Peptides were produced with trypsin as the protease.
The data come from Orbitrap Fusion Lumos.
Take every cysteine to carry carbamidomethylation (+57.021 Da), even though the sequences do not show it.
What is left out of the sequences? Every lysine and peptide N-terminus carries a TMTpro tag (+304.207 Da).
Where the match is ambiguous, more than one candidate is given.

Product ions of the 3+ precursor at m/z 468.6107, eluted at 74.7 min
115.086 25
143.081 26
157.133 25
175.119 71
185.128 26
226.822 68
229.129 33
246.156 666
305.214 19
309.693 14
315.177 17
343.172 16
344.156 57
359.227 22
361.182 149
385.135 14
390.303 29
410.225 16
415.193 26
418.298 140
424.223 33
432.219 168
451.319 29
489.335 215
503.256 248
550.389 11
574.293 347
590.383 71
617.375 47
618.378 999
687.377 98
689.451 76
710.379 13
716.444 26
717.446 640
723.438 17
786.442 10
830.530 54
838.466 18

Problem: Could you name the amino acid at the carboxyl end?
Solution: It is arginine (R).

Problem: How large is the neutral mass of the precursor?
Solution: First m/z − 1.00728, then × 3: 1402.810 Da.

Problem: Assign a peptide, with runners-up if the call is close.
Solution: LAEVLAAAN[+0.9840]AR, 0.99

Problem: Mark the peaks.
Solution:
115.086  internal AA-CO
143.081  internal AA
157.133  internal LA-CO
175.119  y1
185.128  internal LA
229.129  y2-NH3
246.156  y2
305.214  cleaved tag
343.172  y3-H2O
344.156  y3-NH3
361.182  y3
390.303  a1
415.193  y4-NH3
418.298  b1
432.219  y4
489.335  b2
503.256  y5
574.293  y6
590.383  a3
618.378  b3
687.377  y7
689.451  a4
717.446  b4
786.442  y8
830.530  b5